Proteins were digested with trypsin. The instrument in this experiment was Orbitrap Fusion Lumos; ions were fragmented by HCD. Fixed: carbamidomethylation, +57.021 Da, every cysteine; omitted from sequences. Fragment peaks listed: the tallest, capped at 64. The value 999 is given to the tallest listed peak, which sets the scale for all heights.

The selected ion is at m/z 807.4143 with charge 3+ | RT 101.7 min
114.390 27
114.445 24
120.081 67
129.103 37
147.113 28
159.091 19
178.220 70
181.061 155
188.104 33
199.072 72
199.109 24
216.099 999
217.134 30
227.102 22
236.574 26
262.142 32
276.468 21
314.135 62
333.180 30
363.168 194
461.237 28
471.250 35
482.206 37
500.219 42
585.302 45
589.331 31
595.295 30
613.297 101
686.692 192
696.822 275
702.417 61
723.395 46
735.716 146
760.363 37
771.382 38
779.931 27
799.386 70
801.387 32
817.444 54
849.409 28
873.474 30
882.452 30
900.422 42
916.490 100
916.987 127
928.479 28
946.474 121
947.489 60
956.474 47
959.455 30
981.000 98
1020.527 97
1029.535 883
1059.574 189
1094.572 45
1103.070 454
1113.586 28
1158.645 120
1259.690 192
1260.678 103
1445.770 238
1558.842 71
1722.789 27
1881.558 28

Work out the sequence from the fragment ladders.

With m/z 807.4143 and charge 3+, the precursor has a neutral mass of 2419.221 Da.

For the y series, read from the C-terminus and start from water plus a proton (19.018):
y1 147.113: +128.095 = K
y2 262.142: +115.029 = D
y3 333.180: +71.038 = A
y4 461.237: +128.057 = Q
y5 589.331: +128.094 = K
y6 702.417: +113.086 = L/I
y7 817.444: +115.027 = D
y9 1059.574: +242.130 = perhaps E + L/I, or K + N (order unknown)
y10 1158.645: +99.071 = V
y11 1259.690: +101.045 = T
y12 1445.770: +186.080 = W
y13 1558.842: +113.072 = L/I
From the last y ion up to MH+: 861.39 = an open gap

Starting from a proton (1.007), the b series reads from the N-terminus:
b2 216.099: +215.092 = perhaps N + T, or Q + S (order unknown)
b3 363.168: +147.069 = F

Given the precursor mass, the b ion at 363.168 and the y ion at 1558.842 break bonds that are 499.23 apart: an open gap

Reading, N- to C-terminus: (215.092 Da)F(499.23 Da)LWTV(242.130 Da)DLKQADK (unresolved stretches are given as masses). I and L are not distinguished.

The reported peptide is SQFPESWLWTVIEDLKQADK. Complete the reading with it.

The gap of 215.092 is SQ, calculated 215.091.
The gap of 499.23 is PESW, calculated 499.207.
The gap of 242.130 is IE, calculated 242.127.
The whole peptide comes to 2419.206 Da, against 2419.221 measured.

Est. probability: 99%
Peak assignments: 147.113 -> y1 | 262.142 -> y2 | 333.180 -> y3 | 461.237 -> y4 | 589.331 -> y5 | 702.417 -> y6 | 817.444 -> y7 | 1059.574 -> y9 | 1158.645 -> y10 | 1259.690 -> y11 | 1445.770 -> y12 | 723.395 -> y12^2+ | 1558.842 -> y13 | 779.931 -> y13^2+ | 916.490 -> y15^2+ | 981.000 -> y16^2+ | 1029.535 -> y17^2+ | 686.692 -> y17^3+ | 1103.070 -> y18^2+ | 735.716 -> y18^3+ | 216.099 -> b2 | 363.168 -> b3 | 129.103 -> y1-H2O | 928.479 -> y8-H2O | 1020.527 -> y17-H2O^2+ | 199.072 -> b2-NH3 | 188.104 -> a2 | 199.109 -> int PE-CO | 227.102 -> int PE | 314.135 -> int PES | 471.250 -> int IEDL | 500.219 -> int PESW | 613.297 -> int PESWL | 799.386 -> int PESWLW | 120.081 -> imm. F | 159.091 -> imm. W | 916.987 -> y15^2+ 13C